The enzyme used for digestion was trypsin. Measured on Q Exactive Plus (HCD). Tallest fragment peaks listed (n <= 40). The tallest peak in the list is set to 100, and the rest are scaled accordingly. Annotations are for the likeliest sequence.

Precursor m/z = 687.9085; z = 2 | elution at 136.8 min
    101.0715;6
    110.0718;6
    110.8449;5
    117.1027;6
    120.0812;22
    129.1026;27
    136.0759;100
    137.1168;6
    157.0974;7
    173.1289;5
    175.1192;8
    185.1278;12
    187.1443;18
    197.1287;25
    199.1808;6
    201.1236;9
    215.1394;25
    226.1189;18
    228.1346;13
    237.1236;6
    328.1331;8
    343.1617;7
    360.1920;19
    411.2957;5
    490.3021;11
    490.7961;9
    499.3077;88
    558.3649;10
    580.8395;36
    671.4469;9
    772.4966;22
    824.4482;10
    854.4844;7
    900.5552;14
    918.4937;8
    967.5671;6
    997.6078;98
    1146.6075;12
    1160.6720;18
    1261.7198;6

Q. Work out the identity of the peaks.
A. 185.1278 -> y_1 +R[Label:13C(6)15N(4)], 411.2957 -> y_3 +LL, 558.3649 -> y_4 +F, 671.4469 -> y_5 +L, 772.4966 -> y_6 +T, 900.5552 -> y_7 +Q, 997.6078 -> y_8 +P, 499.3077 -> y_8++, 1160.6720 -> y_9 +Y, 580.8395 -> y_9++, 1261.7198 -> y_10 +T, 215.1394 -> b_2 +IT, 490.3021 -> y_8-H2O++, 490.7961 -> y_8-NH3++, 197.1287 -> b_2-H2O, 360.1920 -> b_3-H2O, 187.1443 -> a_2, 226.1189 -> int PQ, 101.0715 -> Imm-Q, 120.0812 -> Imm-F, 136.0759 -> Imm-Y

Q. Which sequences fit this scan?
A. ITYPQTLFLLR[Label:13C(6)15N(4)]
Certainty: very high
Other possibilities: none in contention

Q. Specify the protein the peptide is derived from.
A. Serine/threonine-protein phosphatase 2B catalytic subunit 2 (Pp2B-14D, Q27889), residues 204 to 214; it is shared, with other genes numbering 1.

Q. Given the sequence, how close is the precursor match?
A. Using the theoretical m/z of 687.9046, one obtains an error of +5.7 ppm.